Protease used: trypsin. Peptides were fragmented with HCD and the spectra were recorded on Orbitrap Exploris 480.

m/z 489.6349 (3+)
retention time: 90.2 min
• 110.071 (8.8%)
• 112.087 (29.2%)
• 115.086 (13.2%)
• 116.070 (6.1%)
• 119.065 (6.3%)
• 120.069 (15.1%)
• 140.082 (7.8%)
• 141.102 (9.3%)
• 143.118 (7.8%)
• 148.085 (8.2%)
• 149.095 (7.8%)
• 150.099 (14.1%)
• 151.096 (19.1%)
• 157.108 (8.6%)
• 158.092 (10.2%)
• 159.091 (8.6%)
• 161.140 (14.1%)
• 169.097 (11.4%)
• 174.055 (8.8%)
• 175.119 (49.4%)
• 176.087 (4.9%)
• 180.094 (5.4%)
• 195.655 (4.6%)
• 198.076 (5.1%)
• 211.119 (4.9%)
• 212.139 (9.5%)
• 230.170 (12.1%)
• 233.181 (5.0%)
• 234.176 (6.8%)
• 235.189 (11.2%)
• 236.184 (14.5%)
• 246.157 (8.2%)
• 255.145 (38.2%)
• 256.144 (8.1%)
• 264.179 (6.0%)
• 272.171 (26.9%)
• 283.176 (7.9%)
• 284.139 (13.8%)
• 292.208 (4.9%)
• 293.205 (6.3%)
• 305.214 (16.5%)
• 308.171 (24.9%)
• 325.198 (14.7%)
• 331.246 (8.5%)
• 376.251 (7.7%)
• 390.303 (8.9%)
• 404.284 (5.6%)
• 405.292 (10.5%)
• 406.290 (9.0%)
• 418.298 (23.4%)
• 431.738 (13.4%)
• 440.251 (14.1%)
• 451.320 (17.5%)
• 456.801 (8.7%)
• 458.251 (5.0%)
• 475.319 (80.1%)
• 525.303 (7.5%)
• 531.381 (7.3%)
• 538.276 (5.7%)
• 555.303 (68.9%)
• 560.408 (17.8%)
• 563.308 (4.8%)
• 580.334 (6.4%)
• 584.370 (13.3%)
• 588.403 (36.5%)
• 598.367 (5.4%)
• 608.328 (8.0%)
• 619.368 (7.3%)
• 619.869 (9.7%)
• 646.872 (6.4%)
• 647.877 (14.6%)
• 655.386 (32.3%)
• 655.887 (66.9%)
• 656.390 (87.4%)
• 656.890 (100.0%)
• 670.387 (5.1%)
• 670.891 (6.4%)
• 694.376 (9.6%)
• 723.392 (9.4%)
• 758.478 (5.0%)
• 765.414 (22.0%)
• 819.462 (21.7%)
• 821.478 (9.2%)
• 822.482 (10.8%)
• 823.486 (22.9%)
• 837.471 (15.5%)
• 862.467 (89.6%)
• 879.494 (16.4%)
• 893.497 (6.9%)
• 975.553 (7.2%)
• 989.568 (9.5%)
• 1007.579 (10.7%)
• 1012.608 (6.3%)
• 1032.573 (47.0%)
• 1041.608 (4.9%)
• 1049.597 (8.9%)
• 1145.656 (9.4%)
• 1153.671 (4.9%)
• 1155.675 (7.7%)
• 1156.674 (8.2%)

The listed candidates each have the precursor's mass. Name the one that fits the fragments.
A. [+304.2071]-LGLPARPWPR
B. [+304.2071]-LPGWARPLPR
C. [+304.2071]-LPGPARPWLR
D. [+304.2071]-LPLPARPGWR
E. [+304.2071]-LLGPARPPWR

A = [+304.2071]-LGLPARPWPR. Looking at matched b and y ions, we get 13 for A, 6 for B, 4 for C, 4 for D and 11 for E.

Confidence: very strong, 99%
Peaks accounted for:
y7-NH3	862.467
b2	475.319
y4	555.303
y1	175.119
y9-NH3	1032.573
y2-NH3	255.145
b3	588.403
imm(R-NH3)	112.087
y2	272.171
b1	418.298
y6-NH3	765.414
a3	560.408
tag ion	305.214
y7	879.494
int. PAR	325.198
y7++	440.251
y7-NH3++	431.738
y1-NH3	158.092
y5-NH3	694.376
y9	1049.597
a1	390.303
b6++	456.801
imm(W)	159.091
y1-H2O	157.108
int. PARPW	608.328
y9++	525.303
y8-NH3	975.553
y4-NH3	538.276
b8++	598.367
y3	458.251